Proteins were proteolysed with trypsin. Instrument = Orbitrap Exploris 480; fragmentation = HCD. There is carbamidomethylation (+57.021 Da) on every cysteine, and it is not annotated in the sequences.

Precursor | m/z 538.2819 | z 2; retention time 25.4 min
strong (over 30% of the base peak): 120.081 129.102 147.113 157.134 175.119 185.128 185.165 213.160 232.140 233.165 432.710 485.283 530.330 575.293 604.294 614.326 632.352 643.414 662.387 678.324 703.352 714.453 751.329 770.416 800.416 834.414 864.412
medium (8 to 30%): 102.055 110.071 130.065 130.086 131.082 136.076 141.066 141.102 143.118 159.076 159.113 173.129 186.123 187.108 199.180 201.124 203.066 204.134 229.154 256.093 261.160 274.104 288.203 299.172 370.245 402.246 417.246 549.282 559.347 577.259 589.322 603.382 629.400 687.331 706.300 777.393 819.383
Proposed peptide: AGLGVEM[+15.9949]AVGR
Conf.: confident
Runners-up: none in contention
PTMs: oxidation on M7; Elemental formula: C44H78N14O15S; Explained intensity: 25%; Bond coverage: 7 of 10; Precursor neutral mass: 1074.549 Da
Annotated peaks: 102.055 [immonium E], 175.119 [y1], 232.140 [y2], 299.172 [b4], 402.246 [y4], 485.283 [y5-CH4SO], 549.282 [y5], 614.326 [y6-CH4SO], 678.324 [y6], 770.416 [y8-CH4SO], 777.393 [y7], 834.414 [y8]